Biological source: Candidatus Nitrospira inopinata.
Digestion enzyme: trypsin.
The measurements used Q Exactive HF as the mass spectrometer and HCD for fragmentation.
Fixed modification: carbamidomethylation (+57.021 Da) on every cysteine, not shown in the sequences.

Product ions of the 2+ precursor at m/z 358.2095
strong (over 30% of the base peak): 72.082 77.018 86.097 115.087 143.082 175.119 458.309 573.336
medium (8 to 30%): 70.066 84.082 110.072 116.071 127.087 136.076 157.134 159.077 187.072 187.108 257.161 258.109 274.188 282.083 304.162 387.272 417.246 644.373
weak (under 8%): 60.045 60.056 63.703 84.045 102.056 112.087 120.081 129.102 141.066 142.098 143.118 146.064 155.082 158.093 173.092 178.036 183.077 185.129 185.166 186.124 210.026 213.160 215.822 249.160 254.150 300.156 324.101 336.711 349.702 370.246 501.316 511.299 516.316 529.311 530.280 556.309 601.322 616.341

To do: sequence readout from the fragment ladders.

The precursor ion at m/z 358.2095 carries charge 2+, so its neutral mass is 714.404 Da.

Reading from the C-terminal end, the y series starts at water plus a proton (19.018):
y1 175.119: +156.101 = R
y2 274.188: +99.069 = V
y3 387.272: +113.084 = L/I
y4 458.309: +71.037 = A
y5 573.336: +115.027 = D
y6 644.373: +71.037 = A
From the last y ion to the whole peptide (MH+): 71.04 = A

b series from the N-terminal end, starting value H+ (1.007):
b2 143.082: +142.075 = maybe A + A
b3 258.109: +115.027 = D

Record: peptide AADAIVR, matched; mass 714.402 Da, calculated. Note that the steps do not separate L from I.

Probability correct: 0.90
Also possible: AADALVR (0.05)
Peak identities for the first candidate:
* 72.082 = imm(V)
* 86.097 = imm(L/I)
* 112.087 = imm(R-17)
* 115.087 = a2
* 143.082 = b2
* 157.134 = int AI-28
* 158.093 = y1-17
* 159.077 = int AD-28
* 175.119 = y1
* 185.129 = int AI
* 185.166 = int IV-28
* 187.072 = int AD
* 213.160 = int IV
* 257.161 = y2-17
* 258.109 = b3
* 274.188 = y2
* 300.156 = int DAI
* 370.246 = y3-17
* 387.272 = y3
* 458.309 = y4
* 556.309 = y5-17
* 573.336 = y5
* 644.373 = y6